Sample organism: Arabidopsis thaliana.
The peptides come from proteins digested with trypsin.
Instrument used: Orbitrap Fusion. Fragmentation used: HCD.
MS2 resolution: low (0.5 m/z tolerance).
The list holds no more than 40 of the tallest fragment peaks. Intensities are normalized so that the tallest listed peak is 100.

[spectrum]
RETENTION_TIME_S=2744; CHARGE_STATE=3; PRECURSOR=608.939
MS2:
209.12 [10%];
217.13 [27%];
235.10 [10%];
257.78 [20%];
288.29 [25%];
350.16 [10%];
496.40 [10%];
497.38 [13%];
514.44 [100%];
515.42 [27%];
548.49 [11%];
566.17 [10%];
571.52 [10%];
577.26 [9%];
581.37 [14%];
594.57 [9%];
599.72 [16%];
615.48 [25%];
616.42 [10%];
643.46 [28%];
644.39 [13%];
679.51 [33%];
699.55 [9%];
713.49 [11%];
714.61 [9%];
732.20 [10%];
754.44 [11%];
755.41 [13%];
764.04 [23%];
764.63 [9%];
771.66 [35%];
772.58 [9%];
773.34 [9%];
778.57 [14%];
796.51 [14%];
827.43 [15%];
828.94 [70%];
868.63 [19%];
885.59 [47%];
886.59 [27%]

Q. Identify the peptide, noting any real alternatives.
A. TDFDSM[Oxidation]NLNQEPEIR (prob. 99%)

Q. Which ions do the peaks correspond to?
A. 514.44 is y4, 885.59 is y7, 771.66 is y6, 643.46 is y5, 217.13 is b2, 886.59 is y7 isotope, 515.42 is y4 isotope, 288.29 is y2, 257.78 is y4(2+), 827.43 is b7, 644.39 is y5 isotope, 497.38 is y4-NH3, 713.49 is b6, 496.40 is y4-H2O, 772.58 is y6 isotope

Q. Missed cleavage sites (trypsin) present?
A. Count: 0.